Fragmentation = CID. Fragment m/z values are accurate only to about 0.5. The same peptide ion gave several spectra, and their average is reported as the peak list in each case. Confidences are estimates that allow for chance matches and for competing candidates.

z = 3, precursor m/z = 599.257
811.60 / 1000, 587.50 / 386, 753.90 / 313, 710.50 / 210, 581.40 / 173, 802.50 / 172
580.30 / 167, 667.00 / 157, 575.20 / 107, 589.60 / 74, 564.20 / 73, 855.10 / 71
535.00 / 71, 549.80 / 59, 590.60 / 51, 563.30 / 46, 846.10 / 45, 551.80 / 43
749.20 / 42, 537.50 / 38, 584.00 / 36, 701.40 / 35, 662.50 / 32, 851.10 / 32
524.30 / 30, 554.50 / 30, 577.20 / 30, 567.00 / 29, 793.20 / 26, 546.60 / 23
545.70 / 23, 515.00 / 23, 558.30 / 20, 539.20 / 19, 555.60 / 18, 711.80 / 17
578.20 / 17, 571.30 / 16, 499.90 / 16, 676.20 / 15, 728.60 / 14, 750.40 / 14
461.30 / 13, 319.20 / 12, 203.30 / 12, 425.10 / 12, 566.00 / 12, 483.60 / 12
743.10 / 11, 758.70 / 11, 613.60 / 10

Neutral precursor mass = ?
By the relation M = (m/z − 1.00728) × 3, M is 1794.749 Da.

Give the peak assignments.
{"y5": 575.20, "y7": 749.20, "y10(2+)": 551.80, "y12(2+)": 667.00, "y13(2+)": 710.50, "y14(2+)": 753.90, "y15(2+)": 811.60, "b10(2+)": 524.30, "y5-NH3": 558.30, "y15-H2O(2+)": 802.50}

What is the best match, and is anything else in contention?
SSDSSETSHESSNSNLK - 0.99

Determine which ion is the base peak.
m/z 811.60 is identified as y15(2+), representing the last 15 residues (DSSETSHESSNSNLK), charge 2+.